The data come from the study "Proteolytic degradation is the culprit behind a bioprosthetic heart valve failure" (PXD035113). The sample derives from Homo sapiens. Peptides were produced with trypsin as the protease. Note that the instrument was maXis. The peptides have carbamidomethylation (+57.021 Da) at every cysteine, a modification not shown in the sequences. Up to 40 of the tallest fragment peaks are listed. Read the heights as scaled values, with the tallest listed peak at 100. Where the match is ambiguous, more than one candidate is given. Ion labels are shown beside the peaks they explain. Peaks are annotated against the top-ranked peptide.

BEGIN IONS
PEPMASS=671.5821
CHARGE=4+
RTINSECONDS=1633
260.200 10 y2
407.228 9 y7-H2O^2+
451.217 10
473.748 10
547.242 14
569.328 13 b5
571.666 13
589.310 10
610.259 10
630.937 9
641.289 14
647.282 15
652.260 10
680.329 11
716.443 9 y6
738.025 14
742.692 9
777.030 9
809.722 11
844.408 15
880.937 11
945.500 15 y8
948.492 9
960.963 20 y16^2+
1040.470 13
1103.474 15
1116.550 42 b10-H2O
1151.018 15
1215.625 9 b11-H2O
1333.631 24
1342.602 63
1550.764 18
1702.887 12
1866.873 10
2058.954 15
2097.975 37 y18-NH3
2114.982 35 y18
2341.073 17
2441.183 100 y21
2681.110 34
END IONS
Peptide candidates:
#1 EIINVGHSFHVNFEDNDNRSVLK [probable]
Mods: none
Chemical formula: C117H179N35O38
Calculated mass: 2682.3150 Da
Error: -5.9 ppm
Matched intensity: 41%
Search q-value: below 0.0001
Protein: Carbonic anhydrase 1 (CA1, P00915)